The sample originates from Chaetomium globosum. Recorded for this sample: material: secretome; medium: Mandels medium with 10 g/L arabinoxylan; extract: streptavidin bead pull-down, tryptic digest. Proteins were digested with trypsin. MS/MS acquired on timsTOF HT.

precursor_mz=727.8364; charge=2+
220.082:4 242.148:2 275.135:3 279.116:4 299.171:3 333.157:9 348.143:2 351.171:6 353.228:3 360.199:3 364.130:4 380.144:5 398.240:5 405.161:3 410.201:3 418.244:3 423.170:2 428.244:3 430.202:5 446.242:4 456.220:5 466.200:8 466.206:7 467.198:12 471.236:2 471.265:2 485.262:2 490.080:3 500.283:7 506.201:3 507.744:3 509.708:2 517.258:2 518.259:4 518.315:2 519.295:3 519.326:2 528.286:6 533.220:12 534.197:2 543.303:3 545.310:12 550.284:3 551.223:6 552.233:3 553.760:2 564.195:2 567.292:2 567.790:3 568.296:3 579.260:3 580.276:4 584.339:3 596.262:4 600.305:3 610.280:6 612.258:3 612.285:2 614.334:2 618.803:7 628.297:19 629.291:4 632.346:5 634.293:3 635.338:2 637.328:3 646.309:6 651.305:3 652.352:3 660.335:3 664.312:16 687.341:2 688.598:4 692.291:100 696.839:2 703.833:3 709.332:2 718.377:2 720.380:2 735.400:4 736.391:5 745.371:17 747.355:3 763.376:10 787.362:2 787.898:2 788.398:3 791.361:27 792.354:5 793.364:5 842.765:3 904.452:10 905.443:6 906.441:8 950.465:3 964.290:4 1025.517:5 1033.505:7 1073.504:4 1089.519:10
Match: SMFGQLVPEN(+0.98)GM(+15.99)K
Probability correct: 0.99
Chemical formula: C62H99N15O21S2 | Calculated mass: 1453.6581 Da | Protein match: Beta-xylanase (CHGG_00030, Q2HIC4) | Position in protein: 54-66 | Taxon: Chaetomium globosum | Neutral mass: 1453.658 Da
Identified fragments:
351.171: y3
466.200: y4
692.291: y6
791.361: y7
904.452: y8
1089.519: y10
618.803: y11++
423.170: b4
551.223: b5
664.312: b6
763.376: b7
333.157: y3-H2O
628.297: y6-CH4SO
507.744: y9-H2O++
610.280: y11-NH3++
348.143: b3-H2O
405.161: b4-H2O
533.220: b5-H2O
534.197: b5-NH3
646.309: b6-H2O
745.371: b7-H2O
242.148: internal QL
279.116: internal MF
299.171: internal GQL
398.240: internal GQLV
446.242: internal FGQL